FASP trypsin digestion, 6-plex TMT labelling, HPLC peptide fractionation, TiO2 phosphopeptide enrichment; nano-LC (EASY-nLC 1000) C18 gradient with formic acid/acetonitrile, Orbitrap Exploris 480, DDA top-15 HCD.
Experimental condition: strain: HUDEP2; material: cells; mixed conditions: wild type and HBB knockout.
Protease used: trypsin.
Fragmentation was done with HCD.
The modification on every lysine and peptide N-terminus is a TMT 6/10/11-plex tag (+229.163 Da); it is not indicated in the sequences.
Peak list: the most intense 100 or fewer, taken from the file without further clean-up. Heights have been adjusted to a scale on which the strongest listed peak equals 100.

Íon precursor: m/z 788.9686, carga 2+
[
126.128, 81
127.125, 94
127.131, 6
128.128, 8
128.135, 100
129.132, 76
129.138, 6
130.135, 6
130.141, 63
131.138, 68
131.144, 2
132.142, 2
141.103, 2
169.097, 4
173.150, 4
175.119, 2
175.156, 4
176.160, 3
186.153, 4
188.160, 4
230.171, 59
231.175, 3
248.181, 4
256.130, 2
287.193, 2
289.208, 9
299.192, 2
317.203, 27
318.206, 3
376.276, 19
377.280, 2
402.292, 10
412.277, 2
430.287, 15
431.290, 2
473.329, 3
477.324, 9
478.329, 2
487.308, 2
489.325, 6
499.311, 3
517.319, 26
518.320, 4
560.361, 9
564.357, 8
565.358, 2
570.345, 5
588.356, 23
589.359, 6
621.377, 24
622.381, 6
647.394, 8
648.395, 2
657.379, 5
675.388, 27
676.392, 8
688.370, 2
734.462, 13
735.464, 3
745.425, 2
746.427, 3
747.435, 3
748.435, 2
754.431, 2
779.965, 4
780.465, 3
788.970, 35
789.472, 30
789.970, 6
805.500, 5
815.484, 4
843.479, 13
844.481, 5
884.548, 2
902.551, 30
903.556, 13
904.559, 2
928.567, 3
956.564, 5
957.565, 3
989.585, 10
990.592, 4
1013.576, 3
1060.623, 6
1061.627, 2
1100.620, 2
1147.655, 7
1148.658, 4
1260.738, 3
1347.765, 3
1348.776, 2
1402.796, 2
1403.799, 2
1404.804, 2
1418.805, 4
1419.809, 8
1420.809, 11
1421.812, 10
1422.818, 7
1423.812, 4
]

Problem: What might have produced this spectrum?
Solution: SLSASPALGSTK (confidence 0.99)

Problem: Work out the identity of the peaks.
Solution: 376.28 -> y1, 477.32 -> y2, 564.36 -> y3, 621.38 -> y4, 734.46 -> y5, 805.50 -> y6, 902.55 -> y7, 989.59 -> y8, 1060.62 -> y9, 1147.66 -> y10, 1260.74 -> y11, 317.20 -> b1, 430.29 -> b2, 517.32 -> b3, 588.36 -> b4, 675.39 -> b5, 843.48 -> b7, 956.56 -> b8, 1013.58 -> b9, 1100.62 -> b10, 884.55 -> y7-H2O, 412.28 -> b2-H2O, 499.31 -> b3-H2O, 570.35 -> b4-H2O, 657.38 -> b5-H2O, 754.43 -> b6-H2O, 289.21 -> a1, 402.29 -> a2, 489.33 -> a3, 560.36 -> a4, 647.39 -> a5, 815.48 -> a7, 928.57 -> a8, 779.97 -> precursor-H2O^2+, 788.97 -> precursor^2+, 141.10 -> int. PA-CO, 169.10 -> int. PA, 256.13 -> int. ASP, 230.17 -> whole tag, 126.13 -> reporter, 127.13 -> reporter, 127.13 -> reporter, 128.13 -> reporter, 128.14 -> reporter, 129.13 -> reporter, 129.14 -> reporter, 130.14 -> reporter, 130.14 -> reporter, 131.14 -> reporter, 131.14 -> reporter, 132.14 -> reporter isotope, 231.18 -> whole tag isotope, 318.21 -> b1 isotope, 377.28 -> y1 isotope, 431.29 -> b2 isotope, 478.33 -> y2 isotope, 518.32 -> b3 isotope, 565.36 -> y3 isotope, 589.36 -> b4 isotope, 622.38 -> y4 isotope, 648.40 -> a5 isotope, 676.39 -> b5 isotope, 735.46 -> y5 isotope, 780.47 -> precursor-H2O^2+ isotope, 789.47 -> precursor^2+ isotope, 789.97 -> precursor^2+ 2nd isotope, 844.48 -> b7 isotope, 903.56 -> y7 isotope, 904.56 -> y7 2nd isotope, 957.57 -> b8 isotope, 990.59 -> y8 isotope, 1061.63 -> y9 isotope, 1148.66 -> y10 isotope

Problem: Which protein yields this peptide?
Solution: NAD kinase (NADK, O95544), residues 46 to 57.

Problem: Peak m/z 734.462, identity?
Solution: Ion y5 is the peak at m/z 734.462: the last 5 residues (LGSTK), charge 1+.

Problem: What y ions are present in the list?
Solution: y1, y2, y3, y4, y5, y6, y7, y8, y9, y10 and y11.